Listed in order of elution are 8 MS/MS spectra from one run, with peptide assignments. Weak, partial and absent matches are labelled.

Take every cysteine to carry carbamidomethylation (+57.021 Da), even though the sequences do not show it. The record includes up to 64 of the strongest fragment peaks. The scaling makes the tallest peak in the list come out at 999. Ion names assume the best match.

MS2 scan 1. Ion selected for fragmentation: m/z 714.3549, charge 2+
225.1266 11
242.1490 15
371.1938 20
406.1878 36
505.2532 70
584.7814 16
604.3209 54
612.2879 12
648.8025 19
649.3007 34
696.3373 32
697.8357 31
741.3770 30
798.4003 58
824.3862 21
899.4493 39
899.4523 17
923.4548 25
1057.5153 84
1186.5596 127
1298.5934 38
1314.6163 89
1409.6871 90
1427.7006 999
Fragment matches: 242.1490 b2, 371.1938 b3, 406.1878 y3, 505.2532 y4, 584.7814 y11-H2O²⁺, 604.3209 y5, 648.8025 y12-H2O²⁺, 649.3007 y12-NH3²⁺, 741.3770 y6, 798.4003 y7, 824.3862 b8, 899.4523 y8, 923.4548 b9, 1057.5153 y10, 1186.5596 y11, 1314.6163 y12, 1427.7006 prec
Possible identities:
1. LQEGTTGHVVCAR: almost certain
Formula: C58H98N20O20S; Precursor error: -2.4 ppm; Intensity explained: 87%; Backbone bonds with an ion: 9 of 12; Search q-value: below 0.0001; From protein: Uncharacterized protein (Amuc_1086, B2UR27)

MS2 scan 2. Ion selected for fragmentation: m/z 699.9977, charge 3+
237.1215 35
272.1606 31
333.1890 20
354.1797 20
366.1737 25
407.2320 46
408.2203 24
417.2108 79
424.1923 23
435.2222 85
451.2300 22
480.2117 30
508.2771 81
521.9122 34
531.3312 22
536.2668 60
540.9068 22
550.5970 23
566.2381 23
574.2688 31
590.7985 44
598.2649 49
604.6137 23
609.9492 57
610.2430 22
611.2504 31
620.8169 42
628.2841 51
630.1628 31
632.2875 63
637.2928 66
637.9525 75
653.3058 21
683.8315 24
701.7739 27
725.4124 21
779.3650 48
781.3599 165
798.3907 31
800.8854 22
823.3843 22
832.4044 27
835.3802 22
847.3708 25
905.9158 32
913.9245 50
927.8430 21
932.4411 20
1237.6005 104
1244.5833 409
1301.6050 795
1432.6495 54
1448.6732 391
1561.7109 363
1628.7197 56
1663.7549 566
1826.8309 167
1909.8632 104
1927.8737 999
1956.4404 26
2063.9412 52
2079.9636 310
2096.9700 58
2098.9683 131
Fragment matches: 272.1606 b3, 417.2108 b4-H2O, 435.2222 b4, 508.2771 a5, 531.3312 y5, 536.2668 b5, 574.2688 y11²⁺, 725.4124 y7, 779.3650 b7-H2O, 823.3843 y16-H2O²⁺, 913.9245 y17²⁺, 1237.6005 y13-CH4SO, 1244.5833 y12, 1301.6050 y13, 1448.6732 y14, 1663.7549 y16, 1826.8309 y17, 1909.8632 y18-H2O, 1927.8737 y18
Possible identities:
1. GITYTNFGPGMSM[+15.9949]GHSVVAR: more likely than not
2. GITYTNFGPGM[+15.9949]SMGHSVVAR: less likely
The doubt is over which residue is modified.
From protein: Meso-diaminopimelate D-dehydrogenase (Amuc_0581, B2UPE1)

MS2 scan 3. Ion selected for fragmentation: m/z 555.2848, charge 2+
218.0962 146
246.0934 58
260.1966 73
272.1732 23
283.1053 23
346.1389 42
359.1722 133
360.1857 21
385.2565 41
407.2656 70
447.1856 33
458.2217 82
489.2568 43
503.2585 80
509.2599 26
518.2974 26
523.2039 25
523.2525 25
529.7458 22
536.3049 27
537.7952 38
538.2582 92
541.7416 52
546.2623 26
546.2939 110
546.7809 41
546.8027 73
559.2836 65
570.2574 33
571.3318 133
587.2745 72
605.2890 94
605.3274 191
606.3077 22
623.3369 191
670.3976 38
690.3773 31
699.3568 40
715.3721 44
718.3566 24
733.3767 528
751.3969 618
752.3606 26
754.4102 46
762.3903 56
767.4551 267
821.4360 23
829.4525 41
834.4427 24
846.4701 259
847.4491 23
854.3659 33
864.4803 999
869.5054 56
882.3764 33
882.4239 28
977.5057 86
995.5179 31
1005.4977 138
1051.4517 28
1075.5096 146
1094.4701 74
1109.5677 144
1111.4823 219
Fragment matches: 218.0962 a2, 246.0934 b2, 260.1966 y2, 359.1722 b3, 407.2656 y3, 458.2217 LQSE internal, 489.2568 y8-H2O²⁺, 518.2974 y4-H2O, 536.3049 y4, 546.7809 prec-NH3²⁺, 605.3274 y5-H2O, 606.3077 y5-NH3, 623.3369 y5, 733.3767 y6-H2O, 751.3969 y6, 846.4701 y7-H2O, 847.4491 y7-NH3, 864.4803 y7, 977.5057 y8-H2O, 995.5179 y8, 1109.5677 prec
Possible identities:
1. NMLQSEFIK: almost certain
Formula: C49H80N12O15S; Precursor error: -3.3 ppm; Intensity explained: 60%; Backbone bonds with an ion: 7 of 8; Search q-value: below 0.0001; From protein: Transcriptional regulator, DeoR family (Amuc_0468, B2UNT6)

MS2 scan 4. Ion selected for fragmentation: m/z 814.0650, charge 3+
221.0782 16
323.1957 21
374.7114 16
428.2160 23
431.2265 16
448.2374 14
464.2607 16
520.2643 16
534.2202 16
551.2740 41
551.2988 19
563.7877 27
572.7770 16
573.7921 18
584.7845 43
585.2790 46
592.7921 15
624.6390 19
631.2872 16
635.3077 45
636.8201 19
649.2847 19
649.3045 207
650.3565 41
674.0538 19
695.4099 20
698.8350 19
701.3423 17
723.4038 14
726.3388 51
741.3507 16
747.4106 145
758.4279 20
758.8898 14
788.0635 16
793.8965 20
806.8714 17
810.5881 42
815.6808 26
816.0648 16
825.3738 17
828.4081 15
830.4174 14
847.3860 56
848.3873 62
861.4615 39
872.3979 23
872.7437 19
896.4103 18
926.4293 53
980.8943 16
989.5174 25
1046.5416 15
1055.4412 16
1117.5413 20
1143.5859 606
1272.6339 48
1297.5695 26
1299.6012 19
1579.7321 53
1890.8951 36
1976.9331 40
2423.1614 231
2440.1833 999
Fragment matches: 431.2265 y8²⁺, 464.2607 y4, 520.2643 b11²⁺, 551.2988 y5, 563.7877 y11-NH3²⁺, 584.7845 b12²⁺, 636.8201 y12²⁺, 649.3045 b13²⁺, 650.3565 y6, 701.3423 y13²⁺, 726.3388 b15²⁺, 747.4106 y7, 847.3860 b17²⁺, 861.4615 y8, 926.4293 b10, 989.5174 y9, 1046.5416 y10, 1143.5859 y11, 1272.6339 y12, 1579.7321 b16, 1976.9331 b20, 2440.1833 prec
Possible identities:
1. SGGDEGRPVALEEPGQNPVSAAFR: highly likely
Formula: C103H162N32O37; Precursor error: -1.9 ppm; Intensity explained: 69%; Backbone bonds with an ion: 11 of 23; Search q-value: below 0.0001; From protein: Iron-sulfur cluster carrier protein (Amuc_2037, B2UP76)

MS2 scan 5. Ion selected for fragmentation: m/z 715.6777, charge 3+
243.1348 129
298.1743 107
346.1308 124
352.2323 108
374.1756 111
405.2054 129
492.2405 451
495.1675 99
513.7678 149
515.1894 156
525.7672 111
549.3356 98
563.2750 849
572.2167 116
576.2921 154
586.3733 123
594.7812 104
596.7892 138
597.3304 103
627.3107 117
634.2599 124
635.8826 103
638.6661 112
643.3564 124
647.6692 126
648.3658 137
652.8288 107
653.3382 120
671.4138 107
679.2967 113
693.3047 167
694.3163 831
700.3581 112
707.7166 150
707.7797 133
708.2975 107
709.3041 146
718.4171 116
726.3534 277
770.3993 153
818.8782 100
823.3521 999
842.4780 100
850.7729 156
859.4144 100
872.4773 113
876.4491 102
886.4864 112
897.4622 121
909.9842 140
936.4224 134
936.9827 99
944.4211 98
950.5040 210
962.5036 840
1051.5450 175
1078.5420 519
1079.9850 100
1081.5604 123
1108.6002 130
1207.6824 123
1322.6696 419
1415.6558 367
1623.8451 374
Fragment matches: 352.2323 b3-H2O, 374.1756 EML internal, 405.2054 y4, 492.2405 y5, 495.1675 SYDE internal, 563.2750 y6, 596.7892 b10-NH3²⁺, 652.8288 b11-H2O²⁺, 671.4138 b6, 694.3163 y7, 726.3534 b12²⁺, 818.8782 b14-NH3²⁺, 823.3521 y8, 1078.5420 b9, 1322.6696 b11
Possible identities:
1. KIQTLSYDEMLEMASNGSK: highly likely
Formula: C90H149N23O33S2; Precursor error: -0.8 ppm; Intensity explained: 42%; Backbone bonds with an ion: 7 of 18; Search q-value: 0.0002; From protein: Aspartokinase (Amuc_1965, B2UNR2)

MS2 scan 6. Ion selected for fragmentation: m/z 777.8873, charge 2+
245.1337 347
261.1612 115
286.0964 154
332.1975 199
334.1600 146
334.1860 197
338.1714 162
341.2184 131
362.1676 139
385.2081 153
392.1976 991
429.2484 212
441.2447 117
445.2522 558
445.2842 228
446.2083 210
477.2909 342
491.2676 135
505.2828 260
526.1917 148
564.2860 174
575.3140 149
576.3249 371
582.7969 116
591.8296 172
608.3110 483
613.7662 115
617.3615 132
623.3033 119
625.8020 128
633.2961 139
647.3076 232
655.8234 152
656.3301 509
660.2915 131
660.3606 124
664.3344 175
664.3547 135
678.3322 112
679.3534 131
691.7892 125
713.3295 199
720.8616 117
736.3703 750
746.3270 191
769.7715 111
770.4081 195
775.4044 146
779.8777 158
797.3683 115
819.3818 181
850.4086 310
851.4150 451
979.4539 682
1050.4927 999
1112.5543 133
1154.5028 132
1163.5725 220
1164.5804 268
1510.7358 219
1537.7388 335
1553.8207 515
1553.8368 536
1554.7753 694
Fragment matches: 245.1337 b2, 332.1975 FIA internal, 392.1976 b3, 445.2522 y5, 477.2909 a4, 505.2828 b4, 576.3249 b5, 608.3110 y6, 647.3076 y13-NH3²⁺, 655.8234 y13²⁺, 679.3534 y7, 736.3703 y8, 850.4086 y9, 979.4539 y10, 1050.4927 y11, 1163.5725 y12, 1164.5804 y12 M+1, 1554.7753 prec
Possible identities:
1. MLFIAENGAYAAAGR: almost certain
Formula: C69H107N19O20S; Precursor error: -3.9 ppm; Intensity explained: 48%; Backbone bonds with an ion: 9 of 14; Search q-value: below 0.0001; From protein: Cof-like hydrolase (Amuc_1549, B2ULI3)

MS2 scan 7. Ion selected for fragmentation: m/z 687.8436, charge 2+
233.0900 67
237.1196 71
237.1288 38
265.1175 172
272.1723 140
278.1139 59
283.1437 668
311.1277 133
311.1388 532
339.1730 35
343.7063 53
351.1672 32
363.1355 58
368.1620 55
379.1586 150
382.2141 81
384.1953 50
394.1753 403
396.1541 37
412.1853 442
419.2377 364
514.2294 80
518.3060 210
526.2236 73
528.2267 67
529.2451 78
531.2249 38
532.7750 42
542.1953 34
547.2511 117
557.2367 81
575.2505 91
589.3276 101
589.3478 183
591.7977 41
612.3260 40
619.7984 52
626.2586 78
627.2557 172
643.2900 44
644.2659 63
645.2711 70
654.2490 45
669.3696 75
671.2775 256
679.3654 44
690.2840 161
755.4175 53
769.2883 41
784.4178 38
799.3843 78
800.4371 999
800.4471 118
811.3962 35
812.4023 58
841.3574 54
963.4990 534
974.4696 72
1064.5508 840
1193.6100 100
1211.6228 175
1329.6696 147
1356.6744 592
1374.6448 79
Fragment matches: 265.1175 TY internal, 272.1723 y2, 278.1139 YN internal, 283.1437 a2, 311.1388 b2, 343.7063 y6²⁺, 379.1586 TYN internal, 384.1953 a3, 394.1753 b3-H2O, 412.1853 b3, 419.2377 y3, 518.3060 y4, 532.7750 y9²⁺, 547.2511 a4, 557.2367 b4-H2O, 575.2505 b4, 589.3478 y5, 669.3696 y6-NH3, 671.2775 b5-H2O, 800.4371 y7, 963.4990 y8, 1064.5508 y9, 1193.6100 y10-H2O, 1211.6228 y10
Possible identities:
1. YFTYNPAVFPR: almost certain
Formula: C68H91N15O16; Precursor error: -3.0 ppm; Intensity explained: 67%; Backbone bonds with an ion: 9 of 10; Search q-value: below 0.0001; From protein: PUA domain containing protein (Amuc_1818, B2UN25)

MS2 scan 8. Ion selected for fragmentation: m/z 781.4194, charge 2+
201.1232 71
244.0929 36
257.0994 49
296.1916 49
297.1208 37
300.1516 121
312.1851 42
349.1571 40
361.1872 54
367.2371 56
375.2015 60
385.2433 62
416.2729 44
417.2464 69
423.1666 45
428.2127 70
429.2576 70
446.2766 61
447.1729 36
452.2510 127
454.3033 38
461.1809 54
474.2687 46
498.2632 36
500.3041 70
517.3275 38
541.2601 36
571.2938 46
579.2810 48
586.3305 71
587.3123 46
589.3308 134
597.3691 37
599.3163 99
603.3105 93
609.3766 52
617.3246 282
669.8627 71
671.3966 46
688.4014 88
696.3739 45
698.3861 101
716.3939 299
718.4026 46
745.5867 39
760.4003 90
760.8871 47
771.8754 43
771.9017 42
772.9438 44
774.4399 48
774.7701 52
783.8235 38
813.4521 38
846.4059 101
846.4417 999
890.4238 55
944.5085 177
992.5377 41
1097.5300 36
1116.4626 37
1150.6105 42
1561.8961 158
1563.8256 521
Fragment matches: 300.1516 b3, 375.2015 GIGF internal, 417.2464 IGFV internal, 452.2510 b5-H2O, 586.3305 y5, 589.3308 a6, 599.3163 b6-H2O, 617.3246 b6, 688.4014 a7, 698.3861 b7-H2O, 716.3939 b7, 813.4521 b8, 846.4417 y7
Possible identities:
1. ELGIGFVPYSPLNR: highly likely
Formula: C73H112N18O20; Precursor error: -3.7 ppm; Intensity explained: 43%; Backbone bonds with an ion: 5 of 13; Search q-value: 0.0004; From protein: Aldo/keto reductase (Amuc_1160, B2URA0)

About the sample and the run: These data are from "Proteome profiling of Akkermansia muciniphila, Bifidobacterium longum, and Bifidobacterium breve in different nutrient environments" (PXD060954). The material is from Akkermansia muciniphila ATCC BAA-835. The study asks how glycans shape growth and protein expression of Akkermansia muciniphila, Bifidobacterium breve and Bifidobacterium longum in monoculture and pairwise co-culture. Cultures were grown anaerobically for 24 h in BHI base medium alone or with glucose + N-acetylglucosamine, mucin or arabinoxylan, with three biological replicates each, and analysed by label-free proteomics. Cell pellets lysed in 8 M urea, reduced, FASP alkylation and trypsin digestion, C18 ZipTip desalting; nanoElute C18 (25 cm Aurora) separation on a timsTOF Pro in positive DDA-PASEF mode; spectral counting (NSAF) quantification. Sample details: strain: ATCC BAA-835; treatment: monoculture; medium: BHI base medium; material: cell pellet; time: 24 h. The protease used was trypsin. Instrument for these spectra: timsTOF Pro.